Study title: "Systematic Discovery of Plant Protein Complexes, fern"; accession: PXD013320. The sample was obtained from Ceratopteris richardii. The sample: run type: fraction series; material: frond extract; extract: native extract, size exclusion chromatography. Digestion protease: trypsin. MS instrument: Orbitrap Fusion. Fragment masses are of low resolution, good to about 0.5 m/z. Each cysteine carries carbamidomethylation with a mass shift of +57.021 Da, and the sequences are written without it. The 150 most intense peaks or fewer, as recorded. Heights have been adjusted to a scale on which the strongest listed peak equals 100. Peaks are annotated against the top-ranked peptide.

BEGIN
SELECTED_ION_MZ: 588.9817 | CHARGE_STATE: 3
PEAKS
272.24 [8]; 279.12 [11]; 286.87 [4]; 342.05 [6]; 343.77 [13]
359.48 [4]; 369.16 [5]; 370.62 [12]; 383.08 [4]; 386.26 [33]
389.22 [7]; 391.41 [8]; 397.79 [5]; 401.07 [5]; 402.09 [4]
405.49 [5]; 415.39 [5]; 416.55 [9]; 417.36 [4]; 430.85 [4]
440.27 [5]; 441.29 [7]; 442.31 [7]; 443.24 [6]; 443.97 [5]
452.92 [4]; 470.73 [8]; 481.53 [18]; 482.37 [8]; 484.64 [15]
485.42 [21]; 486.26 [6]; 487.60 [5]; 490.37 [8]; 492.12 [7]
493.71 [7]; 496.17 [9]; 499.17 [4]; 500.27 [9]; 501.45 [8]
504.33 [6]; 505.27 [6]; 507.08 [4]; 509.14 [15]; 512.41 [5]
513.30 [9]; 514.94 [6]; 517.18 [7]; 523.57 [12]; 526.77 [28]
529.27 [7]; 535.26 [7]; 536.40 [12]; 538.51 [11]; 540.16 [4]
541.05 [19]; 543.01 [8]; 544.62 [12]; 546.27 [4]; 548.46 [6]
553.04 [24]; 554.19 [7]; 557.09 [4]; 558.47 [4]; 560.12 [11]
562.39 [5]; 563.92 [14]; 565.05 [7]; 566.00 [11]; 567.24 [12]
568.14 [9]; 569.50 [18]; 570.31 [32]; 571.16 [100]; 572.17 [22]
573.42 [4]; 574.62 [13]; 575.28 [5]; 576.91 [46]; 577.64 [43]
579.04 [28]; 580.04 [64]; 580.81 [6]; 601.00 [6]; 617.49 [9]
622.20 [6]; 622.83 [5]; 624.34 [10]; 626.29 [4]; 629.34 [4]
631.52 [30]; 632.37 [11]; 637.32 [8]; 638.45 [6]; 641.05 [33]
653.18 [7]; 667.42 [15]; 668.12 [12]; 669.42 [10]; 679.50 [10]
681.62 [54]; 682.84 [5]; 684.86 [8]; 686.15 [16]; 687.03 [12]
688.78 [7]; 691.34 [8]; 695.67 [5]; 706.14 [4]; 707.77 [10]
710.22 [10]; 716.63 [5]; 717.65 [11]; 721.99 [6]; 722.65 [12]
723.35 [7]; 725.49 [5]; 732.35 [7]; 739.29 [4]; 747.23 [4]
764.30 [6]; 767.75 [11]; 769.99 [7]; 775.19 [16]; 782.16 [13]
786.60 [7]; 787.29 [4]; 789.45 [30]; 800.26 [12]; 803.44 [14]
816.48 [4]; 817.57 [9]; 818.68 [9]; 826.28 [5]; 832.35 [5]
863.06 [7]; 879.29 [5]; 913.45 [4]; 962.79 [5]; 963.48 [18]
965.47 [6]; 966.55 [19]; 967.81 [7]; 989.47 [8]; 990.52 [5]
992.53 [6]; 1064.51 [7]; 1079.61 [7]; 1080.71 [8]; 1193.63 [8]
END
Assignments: 272.24 is y2 +PR | 386.26 is y3 +N | 485.42 is y4 +V | 343.77 is y6++ +NS | 631.52 is y11++ | 504.33 is b5 | 617.49 is b6 +L | 732.35 is b7 +D | 803.44 is b8 +A | 966.55 is b9 +Y | 1079.61 is b10 +L | 1193.63 is b11 +N | 641.05 is b12++ +S | 681.62 is b13-H2O++
Shortlist: {"LGYGLLDAYLNSVNPR": "99%"}
Modifications: none
Elemental formula: C80H125N21O24
Error: +1.5 ppm
Share of listed intensity explained: 16%
Observed mass: 1763.923 Da
Order taken from the database: L1-L5, P15-R16